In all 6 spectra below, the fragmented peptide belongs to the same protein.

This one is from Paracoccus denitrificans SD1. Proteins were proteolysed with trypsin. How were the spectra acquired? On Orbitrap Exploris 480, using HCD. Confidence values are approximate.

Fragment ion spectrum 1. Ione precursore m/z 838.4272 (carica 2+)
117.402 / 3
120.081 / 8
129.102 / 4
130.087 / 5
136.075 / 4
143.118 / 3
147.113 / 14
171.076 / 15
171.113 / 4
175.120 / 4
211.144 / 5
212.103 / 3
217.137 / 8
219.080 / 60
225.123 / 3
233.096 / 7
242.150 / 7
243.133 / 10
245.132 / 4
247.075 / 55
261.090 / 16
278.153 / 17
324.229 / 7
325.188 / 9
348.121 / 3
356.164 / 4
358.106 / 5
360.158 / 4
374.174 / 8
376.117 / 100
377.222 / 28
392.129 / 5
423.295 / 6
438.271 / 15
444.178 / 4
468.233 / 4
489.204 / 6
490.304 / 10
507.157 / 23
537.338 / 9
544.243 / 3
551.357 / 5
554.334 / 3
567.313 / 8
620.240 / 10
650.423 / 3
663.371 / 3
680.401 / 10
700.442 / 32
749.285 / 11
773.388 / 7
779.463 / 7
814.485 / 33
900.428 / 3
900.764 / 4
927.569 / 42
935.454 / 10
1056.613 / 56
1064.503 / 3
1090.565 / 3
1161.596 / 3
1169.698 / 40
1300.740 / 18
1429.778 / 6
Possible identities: {"DMEMLEINPLIVMK": "confident"}
Peak identities: {"y(1)-18": 129.102, "y(1)-17": 130.087, "y(1)": 147.113, "PL internal": 211.144, "NP internal": 212.103, "ML-28 internal": 217.137, "a(2)": 219.080, "LE-18 internal": 225.123, "ME-28 internal": 233.096, "LE internal": 243.133, "ML internal": 245.132, "b(2)": 247.075, "ME internal": 261.090, "y(2)": 278.153, "PLI internal": 324.229, "INP internal": 325.188, "a(3)": 348.121, "EML-18 internal": 356.164, "b(3)-18": 358.106, "EML internal": 374.174, "b(3)": 376.117, "y(3)": 377.222, "MEM internal": 392.129, "PLIV internal": 423.295, "INPL internal": 438.271, "y(4)": 490.304, "b(4)": 507.157, "PLIVM internal": 554.334, "b(5)": 620.240, "y(6)": 700.442, "b(6)": 749.285, "y(7)": 814.485, "y(8)": 927.569, "y(9)": 1056.613, "y(10)": 1169.698, "y(11)": 1300.740, "y(12)": 1429.778}

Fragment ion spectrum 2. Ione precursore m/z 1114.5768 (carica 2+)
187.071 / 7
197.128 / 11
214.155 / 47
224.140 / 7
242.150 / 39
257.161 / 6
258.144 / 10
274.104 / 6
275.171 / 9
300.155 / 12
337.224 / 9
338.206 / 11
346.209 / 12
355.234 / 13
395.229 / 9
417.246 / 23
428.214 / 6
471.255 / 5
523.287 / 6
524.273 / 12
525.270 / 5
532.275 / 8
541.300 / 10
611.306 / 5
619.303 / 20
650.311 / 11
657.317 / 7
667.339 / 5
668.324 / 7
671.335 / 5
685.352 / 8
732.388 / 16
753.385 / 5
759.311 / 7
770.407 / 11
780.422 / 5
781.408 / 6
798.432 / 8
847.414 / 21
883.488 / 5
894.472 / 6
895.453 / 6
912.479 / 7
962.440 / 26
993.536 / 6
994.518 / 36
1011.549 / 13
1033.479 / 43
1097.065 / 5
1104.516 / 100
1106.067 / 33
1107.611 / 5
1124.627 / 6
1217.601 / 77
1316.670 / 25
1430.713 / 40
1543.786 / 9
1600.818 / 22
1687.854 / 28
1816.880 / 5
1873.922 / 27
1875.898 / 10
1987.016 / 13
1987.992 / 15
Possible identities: {"QIIGESGLNVIAADDLSDAAQK": "confident"}
Peak identities: {"GE internal": 187.071, "a(2)": 214.155, "b(2)-18": 224.140, "b(2)": 242.150, "y(2)-18": 257.161, "y(2)-17": 258.144, "GES internal": 274.104, "y(2)": 275.171, "IGE internal": 300.155, "b(3)-18": 337.224, "b(3)-17": 338.206, "y(3)": 346.209, "b(3)": 355.234, "b(4)-17": 395.229, "y(4)": 417.246, "b(5)-18": 523.287, "b(5)-17": 524.273, "y(5)": 532.275, "b(5)": 541.300, "b(6)-17": 611.306, "y(6)": 619.303, "b(7)-18": 667.339, "b(7)-17": 668.324, "b(7)": 685.352, "y(7)": 732.388, "b(8)-18": 780.422, "b(8)-17": 781.408, "b(8)": 798.432, "y(8)": 847.414, "b(9)-18": 894.472, "b(9)-17": 895.453, "b(9)": 912.479, "y(9)": 962.440, "b(10)-18": 993.536, "b(10)-17": 994.518, "b(10)": 1011.549, "y(10)": 1033.479, "y(11)": 1104.516, "prec-17(2+)": 1106.067, "b(11)-17": 1107.611, "b(11)": 1124.627, "y(12)": 1217.601, "y(13)": 1316.670, "y(14)": 1430.713, "y(15)": 1543.786, "y(16)": 1600.818, "y(17)": 1687.854, "y(18)": 1816.880, "y(19)": 1873.922}

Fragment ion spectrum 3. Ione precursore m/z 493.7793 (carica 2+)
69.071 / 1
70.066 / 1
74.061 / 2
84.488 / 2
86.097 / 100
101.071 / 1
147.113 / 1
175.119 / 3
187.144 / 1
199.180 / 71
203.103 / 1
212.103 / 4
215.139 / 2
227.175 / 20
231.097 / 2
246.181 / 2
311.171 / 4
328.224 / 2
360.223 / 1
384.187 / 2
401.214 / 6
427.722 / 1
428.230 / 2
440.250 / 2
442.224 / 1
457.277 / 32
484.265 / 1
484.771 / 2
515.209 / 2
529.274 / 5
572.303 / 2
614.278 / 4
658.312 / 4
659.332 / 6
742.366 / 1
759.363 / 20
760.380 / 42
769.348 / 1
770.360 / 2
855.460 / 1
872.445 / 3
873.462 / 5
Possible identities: {"IITSDPNVK": "confident"}
Peak identities: {"P immonium": 70.066, "T immonium": 74.061, "L/I immonium": 86.097, "y(1)": 147.113, "IT-28 internal": 187.144, "a(2)": 199.180, "PN internal": 212.103, "IT internal": 215.139, "b(2)": 227.175, "y(2)": 246.181, "PNV internal": 311.171, "b(3)": 328.224, "y(3)": 360.223, "y(8)-18(2+)": 428.230, "y(4)-17": 440.250, "y(4)": 457.277, "prec-18(2+)": 484.771, "y(5)": 572.303, "y(6)": 659.332, "y(7)-18": 742.366, "y(7)": 760.380, "y(8)-18": 855.460, "y(8)": 873.462}
Probable co-eluting peptide: LLTEQPER, 2+, precursor 493.27. Ions: y(1) 175.119, y(3) 401.214, y(4) 529.274, y(5) 658.312, y(6) 759.363, y(7) 872.445

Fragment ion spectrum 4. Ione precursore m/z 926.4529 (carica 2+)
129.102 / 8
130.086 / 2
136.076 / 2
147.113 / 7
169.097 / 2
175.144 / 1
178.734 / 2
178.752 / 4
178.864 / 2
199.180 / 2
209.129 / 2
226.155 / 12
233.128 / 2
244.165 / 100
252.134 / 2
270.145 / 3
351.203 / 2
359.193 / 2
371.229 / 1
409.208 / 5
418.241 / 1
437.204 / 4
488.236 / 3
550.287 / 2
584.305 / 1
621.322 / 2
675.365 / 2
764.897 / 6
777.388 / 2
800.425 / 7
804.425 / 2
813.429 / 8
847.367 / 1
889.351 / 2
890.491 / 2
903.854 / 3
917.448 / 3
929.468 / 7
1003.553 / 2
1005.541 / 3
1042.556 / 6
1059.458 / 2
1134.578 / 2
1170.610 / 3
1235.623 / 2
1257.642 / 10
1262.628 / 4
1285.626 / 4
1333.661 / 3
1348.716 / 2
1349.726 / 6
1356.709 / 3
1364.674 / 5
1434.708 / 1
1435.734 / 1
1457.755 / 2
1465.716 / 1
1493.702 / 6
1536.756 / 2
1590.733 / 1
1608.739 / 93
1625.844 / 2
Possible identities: {"[Gln->pyro-Glu]-QPDILALRDETEEDPK": "confident"}
Peak identities: {"y(1)-18": 129.102, "y(1)-17": 130.086, "y(1)": 147.113, "y(2)-18": 226.155, "y(2)": 244.165, "y(3)": 359.193, "a(4)": 409.208, "b(4)": 437.204, "y(4)": 488.236, "b(5)": 550.287, "b(6)": 621.322, "y(13)(2+)": 764.897, "y(7)": 847.367, "prec-18(2+)": 917.448, "b(9)": 1005.541, "b(10)": 1134.578, "b(11)": 1235.623, "b(12)": 1364.674, "a(13)": 1465.716, "b(13)": 1493.702, "b(14)-18": 1590.733, "b(14)": 1608.739}
Probable co-eluting peptide: ILPATVSQIEPVADAATR, 2+, precursor 926.51. Ions: y(4) 418.241, y(8) 800.425, y(9) 929.468, y(10) 1042.556, y(11) 1170.610, y(12) 1257.642, y(13) 1356.709, y(14) 1457.755, y(16) 1625.844

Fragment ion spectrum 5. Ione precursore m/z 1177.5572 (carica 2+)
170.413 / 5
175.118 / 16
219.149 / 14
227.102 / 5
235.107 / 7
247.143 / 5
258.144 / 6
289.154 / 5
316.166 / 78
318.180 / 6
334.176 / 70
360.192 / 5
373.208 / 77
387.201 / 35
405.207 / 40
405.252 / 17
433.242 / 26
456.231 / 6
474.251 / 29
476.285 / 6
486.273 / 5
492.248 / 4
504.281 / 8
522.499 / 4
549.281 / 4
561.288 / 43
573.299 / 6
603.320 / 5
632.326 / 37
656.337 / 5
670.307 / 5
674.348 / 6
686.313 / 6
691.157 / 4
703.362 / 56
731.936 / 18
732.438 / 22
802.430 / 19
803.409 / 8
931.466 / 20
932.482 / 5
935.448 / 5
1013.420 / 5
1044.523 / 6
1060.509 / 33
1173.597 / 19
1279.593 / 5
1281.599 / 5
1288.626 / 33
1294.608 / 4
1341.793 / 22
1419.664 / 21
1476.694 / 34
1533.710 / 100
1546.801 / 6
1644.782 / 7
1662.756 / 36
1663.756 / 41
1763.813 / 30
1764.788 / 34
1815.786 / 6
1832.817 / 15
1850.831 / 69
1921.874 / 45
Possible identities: {"VSFVASTEGGMDIEEVAASTPEK": "confident"}
Peak identities: {"FV-28 internal": 219.149, "PE internal": 227.102, "SF internal": 235.107, "FV internal": 247.143, "y(2)-18": 258.144, "b(3)-18": 316.166, "FVA internal": 318.180, "b(3)": 334.176, "y(3)": 373.208, "a(4)": 405.252, "b(4)": 433.242, "y(4)": 474.251, "a(5)": 476.285, "b(5)-18": 486.273, "b(5)": 504.281, "y(5)": 561.288, "b(6)-18": 573.299, "y(6)": 632.326, "b(7)-18": 674.348, "y(7)": 703.362, "y(8)": 802.430, "y(9)": 931.466, "b(10)": 935.448, "y(10)": 1060.509, "y(11)": 1173.597, "y(12)": 1288.626, "b(13)": 1294.608, "y(13)": 1419.664, "y(14)": 1476.694, "y(15)": 1533.710, "y(16)": 1662.756, "y(16) iso1": 1663.756, "y(17)": 1763.813, "y(18)-18": 1832.817, "y(18)": 1850.831, "y(19)": 1921.874}

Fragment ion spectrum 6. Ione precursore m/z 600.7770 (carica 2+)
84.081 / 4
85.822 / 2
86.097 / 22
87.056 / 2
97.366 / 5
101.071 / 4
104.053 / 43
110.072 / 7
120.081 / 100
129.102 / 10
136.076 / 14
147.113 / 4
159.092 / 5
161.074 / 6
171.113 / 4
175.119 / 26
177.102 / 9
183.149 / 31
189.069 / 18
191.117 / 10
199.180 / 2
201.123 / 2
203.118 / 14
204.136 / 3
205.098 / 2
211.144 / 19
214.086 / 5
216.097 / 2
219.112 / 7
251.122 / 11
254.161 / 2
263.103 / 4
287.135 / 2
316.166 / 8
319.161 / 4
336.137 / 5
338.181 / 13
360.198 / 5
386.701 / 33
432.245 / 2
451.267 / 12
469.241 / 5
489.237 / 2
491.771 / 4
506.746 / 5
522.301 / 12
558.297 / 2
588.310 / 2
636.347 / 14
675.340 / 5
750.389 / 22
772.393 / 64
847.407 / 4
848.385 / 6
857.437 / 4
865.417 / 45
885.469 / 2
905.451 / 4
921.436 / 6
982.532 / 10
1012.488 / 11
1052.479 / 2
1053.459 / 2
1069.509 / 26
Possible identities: {"MGFDNNALYR": "confident"}
Peak identities: {"L/I immonium": 86.097, "N immonium": 87.056, "M immonium": 104.053, "F immonium": 120.081, "Y immonium": 136.076, "a(2)": 161.074, "y(1)": 175.119, "GF-28 internal": 177.102, "b(2)": 189.069, "GF internal": 205.098, "FD internal": 263.103, "b(3)": 336.137, "y(2)": 338.181, "y(3)": 451.267, "y(8)(2+)": 506.746, "y(4)": 522.301, "y(5)": 636.347, "y(6)": 750.389, "y(7)-18": 847.407, "y(7)-17": 848.385, "y(7)": 865.417, "y(8)": 1012.488, "y(9)-17": 1052.479, "y(9)": 1069.509}
Probable co-eluting peptide: FAPLPSVEGQR, 2+, precursor 600.82. Ions: b(2) 219.112, b(3) 316.166, y(3) 360.198, y(5) 588.310, y(6) 675.340, y(7) 772.393, y(9) 982.532

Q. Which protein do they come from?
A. Succinate--CoA ligase [ADP-forming] subunit beta (sucC, A1AZH7).

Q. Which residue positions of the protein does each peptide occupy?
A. VSFVASTEGGMDIEEVAASTPEK (131-153), DMEMLEINPLIVMK (202-215), MGFDNNALYR (226-235), QPDILALRDETEEDPK (236-251), IITSDPNVK (314-322), QIIGESGLNVIAADDLSDAAQK (369-390).

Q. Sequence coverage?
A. 94 of 397 residues; coverage 24%.